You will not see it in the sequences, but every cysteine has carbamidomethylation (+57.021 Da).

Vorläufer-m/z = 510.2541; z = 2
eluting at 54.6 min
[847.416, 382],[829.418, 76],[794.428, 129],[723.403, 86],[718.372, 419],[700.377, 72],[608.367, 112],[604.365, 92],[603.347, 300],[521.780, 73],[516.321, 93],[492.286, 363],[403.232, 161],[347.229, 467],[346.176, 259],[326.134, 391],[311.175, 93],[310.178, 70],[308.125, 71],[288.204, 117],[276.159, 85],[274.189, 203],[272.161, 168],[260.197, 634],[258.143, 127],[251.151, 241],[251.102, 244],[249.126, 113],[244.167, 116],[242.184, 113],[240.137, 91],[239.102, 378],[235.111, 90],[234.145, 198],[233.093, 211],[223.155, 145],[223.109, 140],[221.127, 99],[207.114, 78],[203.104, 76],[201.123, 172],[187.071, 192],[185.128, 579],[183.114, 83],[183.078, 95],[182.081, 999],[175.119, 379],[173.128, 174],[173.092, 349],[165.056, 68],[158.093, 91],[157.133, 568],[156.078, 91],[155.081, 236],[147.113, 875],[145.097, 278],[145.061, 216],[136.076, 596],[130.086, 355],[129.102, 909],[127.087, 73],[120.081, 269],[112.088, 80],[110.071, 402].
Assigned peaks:
m/z 112.09: R-NH3 immonium
m/z 145.10: a(2)+
m/z 155.08: b(2)-H2O+
m/z 158.09: y(1)-NH3+
m/z 173.09: b(2)+
m/z 175.12: y(1)+
m/z 274.19: y(2)+
m/z 403.23: y(3)+
m/z 603.35: y(5)+
m/z 718.37: y(6)+
m/z 847.42: y(7)+
Proposed sequence: ATEDSLEVR (0.99)
Modifications: none; Mass error: +0.5 ppm; Share of listed intensity explained: 19%; Backbone bonds with an ion: 6 of 8; Source protein: Unconventional myosin-Ic (Myo1c, Q9WTI7); Position in protein: 725-733; Organism: Mus musculus; Peptide ends: one end was not made by the enzyme

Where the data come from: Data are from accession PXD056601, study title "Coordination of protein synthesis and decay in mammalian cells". Sample origin: Mus musculus. The protein sample was treated with trypsin for digestion. Instrument and fragmentation method: Orbitrap Exploris 480, HCD.